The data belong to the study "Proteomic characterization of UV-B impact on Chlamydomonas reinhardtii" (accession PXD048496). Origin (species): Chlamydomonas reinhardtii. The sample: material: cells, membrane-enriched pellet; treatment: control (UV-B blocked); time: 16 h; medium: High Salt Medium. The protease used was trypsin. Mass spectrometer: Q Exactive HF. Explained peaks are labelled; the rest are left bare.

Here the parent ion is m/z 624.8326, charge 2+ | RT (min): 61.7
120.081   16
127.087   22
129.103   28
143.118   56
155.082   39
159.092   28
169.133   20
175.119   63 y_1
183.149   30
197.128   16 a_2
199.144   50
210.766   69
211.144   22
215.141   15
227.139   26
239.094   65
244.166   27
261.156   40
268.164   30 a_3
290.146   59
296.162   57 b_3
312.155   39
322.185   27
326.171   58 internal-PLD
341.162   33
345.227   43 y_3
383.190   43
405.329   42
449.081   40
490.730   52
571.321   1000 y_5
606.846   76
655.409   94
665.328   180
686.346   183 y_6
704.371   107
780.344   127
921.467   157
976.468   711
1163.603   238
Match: [Gln->pyro-Glu]-QLAGPLDPELGR (90%)
PTMs: cyclisation to pyroglutamate on the N-terminus
Molecular formula: C55H89N15O18
Error: -0.3 ppm
Intensity explained: 36%
Cleavages seen: 5 of 11
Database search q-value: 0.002
Organism: Chlamydomonas reinhardtii
Precursor neutral mass: 1247.651 Da